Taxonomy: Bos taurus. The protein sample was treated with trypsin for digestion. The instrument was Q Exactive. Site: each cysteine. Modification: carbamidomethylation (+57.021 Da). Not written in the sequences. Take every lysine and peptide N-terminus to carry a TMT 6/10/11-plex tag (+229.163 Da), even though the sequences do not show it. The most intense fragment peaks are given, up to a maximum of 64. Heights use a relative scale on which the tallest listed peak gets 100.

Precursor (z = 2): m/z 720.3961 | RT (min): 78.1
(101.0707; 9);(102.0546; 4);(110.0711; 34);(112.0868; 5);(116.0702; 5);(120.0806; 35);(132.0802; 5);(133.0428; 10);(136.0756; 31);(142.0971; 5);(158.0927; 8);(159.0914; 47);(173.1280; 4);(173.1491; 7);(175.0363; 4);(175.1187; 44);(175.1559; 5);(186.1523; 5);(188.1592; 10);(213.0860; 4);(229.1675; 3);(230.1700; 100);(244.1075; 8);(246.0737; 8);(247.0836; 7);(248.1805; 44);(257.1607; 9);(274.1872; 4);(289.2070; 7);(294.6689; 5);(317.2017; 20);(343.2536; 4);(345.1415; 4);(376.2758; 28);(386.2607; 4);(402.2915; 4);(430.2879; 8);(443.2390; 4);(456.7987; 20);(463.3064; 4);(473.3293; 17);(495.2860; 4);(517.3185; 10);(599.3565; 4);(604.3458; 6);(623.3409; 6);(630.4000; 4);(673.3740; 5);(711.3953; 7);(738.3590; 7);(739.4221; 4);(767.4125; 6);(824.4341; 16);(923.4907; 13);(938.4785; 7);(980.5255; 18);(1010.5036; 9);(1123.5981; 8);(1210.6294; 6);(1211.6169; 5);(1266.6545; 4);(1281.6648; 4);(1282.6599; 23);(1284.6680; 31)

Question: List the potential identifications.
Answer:
1) SLSSYGVGWVR (99%)

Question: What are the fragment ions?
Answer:
230.1700,cleaved tag
159.0914,W immonium
175.1187,y(1)
136.0756,Y immonium
317.2017,b(1)
980.5255,b(8)
824.4341,b(6)
923.4907,b(7)
517.3185,b(3)
1010.5036,y(9)
257.1607,y(2)-17
158.0927,y(1)-17
430.2879,b(2)
1123.5981,y(10)
711.3953,parent-18(2+)
289.2070,a(1)
604.3458,b(4)
767.4125,b(5)
112.0868,R-17 immonium
673.3740,y(6)
274.1872,y(2)
443.2390,y(3)-17
402.2915,a(2)
739.4221,a(5)

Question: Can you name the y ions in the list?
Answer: y1, y2, y6, y9 and y10.